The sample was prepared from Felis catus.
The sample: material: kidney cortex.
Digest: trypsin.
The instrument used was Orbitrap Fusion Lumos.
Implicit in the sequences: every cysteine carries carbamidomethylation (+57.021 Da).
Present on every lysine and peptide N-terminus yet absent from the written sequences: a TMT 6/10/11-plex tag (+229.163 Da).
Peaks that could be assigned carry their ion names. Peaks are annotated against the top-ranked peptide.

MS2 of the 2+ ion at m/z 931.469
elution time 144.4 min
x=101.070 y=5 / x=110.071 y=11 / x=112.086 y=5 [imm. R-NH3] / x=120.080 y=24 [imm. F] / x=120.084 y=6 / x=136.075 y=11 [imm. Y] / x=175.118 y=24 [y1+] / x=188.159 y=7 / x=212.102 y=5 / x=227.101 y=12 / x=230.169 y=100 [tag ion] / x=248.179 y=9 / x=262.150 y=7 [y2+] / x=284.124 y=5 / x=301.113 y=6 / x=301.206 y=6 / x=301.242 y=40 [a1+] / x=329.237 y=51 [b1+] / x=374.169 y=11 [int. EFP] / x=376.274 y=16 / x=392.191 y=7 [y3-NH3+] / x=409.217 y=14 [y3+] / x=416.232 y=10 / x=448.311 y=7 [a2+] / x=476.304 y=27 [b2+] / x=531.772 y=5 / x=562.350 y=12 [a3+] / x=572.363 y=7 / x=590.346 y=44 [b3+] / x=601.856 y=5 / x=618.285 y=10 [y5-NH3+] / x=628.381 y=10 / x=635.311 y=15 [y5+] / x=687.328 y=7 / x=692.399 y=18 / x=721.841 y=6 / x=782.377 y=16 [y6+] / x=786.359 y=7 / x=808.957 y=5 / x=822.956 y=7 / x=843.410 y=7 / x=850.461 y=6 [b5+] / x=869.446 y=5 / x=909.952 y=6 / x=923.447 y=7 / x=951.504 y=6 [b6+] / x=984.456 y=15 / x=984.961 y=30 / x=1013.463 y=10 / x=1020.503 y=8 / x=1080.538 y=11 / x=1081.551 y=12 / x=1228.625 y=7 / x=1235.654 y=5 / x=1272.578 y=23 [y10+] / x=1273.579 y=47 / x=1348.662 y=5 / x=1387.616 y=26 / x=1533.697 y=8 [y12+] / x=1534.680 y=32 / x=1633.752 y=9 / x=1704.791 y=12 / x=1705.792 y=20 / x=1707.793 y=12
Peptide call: VFNPYTEFPEFSR 0.99
PTMs: only the fixed ones | Formula: C86[13C]4H125N18[15N]O24 | Calculated monoisotopic mass: 1860.9249 Da | Intensity explained: 50% | Backbone bonds with an ion: 10 of 12 | Neutral mass: 1860.923 Da | Residues whose order the peaks leave open: P4-Y5, P9-E10